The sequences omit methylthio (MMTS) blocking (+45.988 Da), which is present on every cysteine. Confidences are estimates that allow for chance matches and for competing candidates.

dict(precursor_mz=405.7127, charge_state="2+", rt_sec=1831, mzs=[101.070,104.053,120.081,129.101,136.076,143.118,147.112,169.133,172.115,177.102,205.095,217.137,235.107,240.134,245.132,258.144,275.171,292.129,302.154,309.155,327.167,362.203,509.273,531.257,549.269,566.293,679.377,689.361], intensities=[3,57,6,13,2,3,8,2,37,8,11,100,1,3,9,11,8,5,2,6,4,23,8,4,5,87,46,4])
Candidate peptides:
- MLGFSQK, high
Modified residues: none; Mass error: +0.4 ppm; Matched intensity: 82%; Backbone bonds with an ion: 6 of 6; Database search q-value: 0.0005; Specificity: one end was not made by the enzyme; Order not fixed by the main ion series: none
Peaks accounted for: 101.070 [immonium Q]; 104.053 [immonium M]; 120.081 [immonium F]; 129.101 [y1-H2O]; 147.112 [y1]; 217.137 [a2]; 235.107 [FS internal]; 245.132 [b2]; 258.144 [y2-NH3]; 275.171 [y2]; 292.129 [GFS internal]; 302.154 [b3]; 362.203 [y3]; 509.273 [y4]; 549.269 [y5-NH3]; 566.293 [y5]; 679.377 [y6]

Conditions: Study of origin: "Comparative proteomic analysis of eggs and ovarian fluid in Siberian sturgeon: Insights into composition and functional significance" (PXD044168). The sample derives from Acipenser baerii. The sample was digested using trypsin. MS instrument: Orbitrap Exploris 480.